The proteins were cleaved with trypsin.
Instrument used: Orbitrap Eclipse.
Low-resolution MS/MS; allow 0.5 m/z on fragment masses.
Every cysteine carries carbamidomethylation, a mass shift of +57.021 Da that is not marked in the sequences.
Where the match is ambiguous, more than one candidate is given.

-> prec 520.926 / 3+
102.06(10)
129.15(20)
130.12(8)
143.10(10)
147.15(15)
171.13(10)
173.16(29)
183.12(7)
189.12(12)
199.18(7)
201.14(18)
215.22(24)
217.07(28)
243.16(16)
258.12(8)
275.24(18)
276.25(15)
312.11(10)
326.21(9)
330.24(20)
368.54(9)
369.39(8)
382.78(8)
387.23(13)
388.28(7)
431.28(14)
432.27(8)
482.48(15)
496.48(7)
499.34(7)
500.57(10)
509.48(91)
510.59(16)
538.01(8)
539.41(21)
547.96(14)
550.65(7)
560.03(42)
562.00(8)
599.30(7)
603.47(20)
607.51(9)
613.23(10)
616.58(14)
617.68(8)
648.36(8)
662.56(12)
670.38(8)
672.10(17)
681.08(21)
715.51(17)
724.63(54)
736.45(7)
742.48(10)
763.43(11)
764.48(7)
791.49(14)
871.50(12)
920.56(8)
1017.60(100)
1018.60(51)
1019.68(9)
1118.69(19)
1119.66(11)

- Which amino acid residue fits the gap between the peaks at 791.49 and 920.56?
  Spacing 129.07 -> glutamate (E), residue mass 129.04.

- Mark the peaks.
  y1 +K 147.15; y2 +E 276.25; y6 791.49; y7 +E 920.56; y8 +P 1017.60; y8²⁺ 509.48; y9 +T 1118.69; y9²⁺ 560.03; y10²⁺ +L 616.58; y11²⁺ +E 681.08; y12²⁺ +S 724.63; b2 +LS 201.14; b3 +E 330.24; y1-H2O 129.15; y10-H2O²⁺ 607.51; y12-H2O²⁺ 715.51; b2-H2O 183.12; a2 173.16; y3-H2O or y6-H2O²⁺ 387.23; y8 iso1 1018.60; y9 iso1 1119.66

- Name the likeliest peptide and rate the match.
  LSELTPEEKEEEK
Probability: 0.99

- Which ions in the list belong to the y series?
  y1, y2, y6, y7, y8, y9, y10, y11 and y12.

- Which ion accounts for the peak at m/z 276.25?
  The ion observed at m/z 276.25 is y2. It represents the last 2 residues (EK), charge 1+.

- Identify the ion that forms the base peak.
  m/z 1017.60 is assigned as y8, that is, the last 8 residues (PEEKEEEK), charge 1+.

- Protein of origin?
  IMC-associated protein 1 (TGME49_283510, S8F567), residues 170 to 182.